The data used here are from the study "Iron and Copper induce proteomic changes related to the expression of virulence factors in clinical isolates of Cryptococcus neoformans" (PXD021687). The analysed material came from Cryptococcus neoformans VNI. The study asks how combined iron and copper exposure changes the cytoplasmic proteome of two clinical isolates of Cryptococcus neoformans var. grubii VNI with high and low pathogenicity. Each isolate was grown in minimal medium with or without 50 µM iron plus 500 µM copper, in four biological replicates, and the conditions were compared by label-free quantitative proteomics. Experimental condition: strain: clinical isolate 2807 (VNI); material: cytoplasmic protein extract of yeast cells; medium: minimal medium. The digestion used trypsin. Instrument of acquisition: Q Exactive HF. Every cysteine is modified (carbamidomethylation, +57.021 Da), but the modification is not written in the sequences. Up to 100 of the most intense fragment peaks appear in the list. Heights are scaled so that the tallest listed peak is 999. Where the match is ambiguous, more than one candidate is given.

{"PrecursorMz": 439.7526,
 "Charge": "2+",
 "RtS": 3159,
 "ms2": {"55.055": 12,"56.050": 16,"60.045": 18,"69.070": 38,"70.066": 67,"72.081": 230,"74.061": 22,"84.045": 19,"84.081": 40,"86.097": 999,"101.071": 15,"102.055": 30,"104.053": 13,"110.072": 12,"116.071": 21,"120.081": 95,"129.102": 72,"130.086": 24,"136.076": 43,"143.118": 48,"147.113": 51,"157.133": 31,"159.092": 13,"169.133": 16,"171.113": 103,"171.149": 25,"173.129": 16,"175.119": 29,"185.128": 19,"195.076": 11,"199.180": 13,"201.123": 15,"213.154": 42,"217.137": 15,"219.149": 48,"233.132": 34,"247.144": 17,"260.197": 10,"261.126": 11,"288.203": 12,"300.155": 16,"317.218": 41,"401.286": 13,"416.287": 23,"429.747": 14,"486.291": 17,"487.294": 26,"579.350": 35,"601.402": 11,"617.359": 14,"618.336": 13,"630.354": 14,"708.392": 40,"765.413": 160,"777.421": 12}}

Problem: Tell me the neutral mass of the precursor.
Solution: That works out to 877.491 Da: (m/z − 1.00728) × 2.

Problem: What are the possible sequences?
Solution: IGEYVGLK [very high]

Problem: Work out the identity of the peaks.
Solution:
  72.081 imm. V
  84.045 imm. E-H2O
  84.081 imm. K-NH3
  86.097 imm. L/I
  102.055 imm. E
  129.102 y(1)-H2O
  130.086 y(1)-NH3
  136.076 imm. Y
  143.118 a(2)
  147.113 y(1)
  171.113 b(2)
  260.197 y(2)
  300.155 b(3)
  317.218 y(3)
  416.287 y(4)
  579.350 y(5)
  708.392 y(6)
  765.413 y(7)

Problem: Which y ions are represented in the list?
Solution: y1, y2, y3, y4, y5, y6 and y7.

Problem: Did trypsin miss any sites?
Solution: No missed cleavages.

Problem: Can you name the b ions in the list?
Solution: b2 and b3.

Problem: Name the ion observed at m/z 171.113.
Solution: The signal at m/z 171.113 is annotated b(2): the first 2 residues (IG), charge 1+.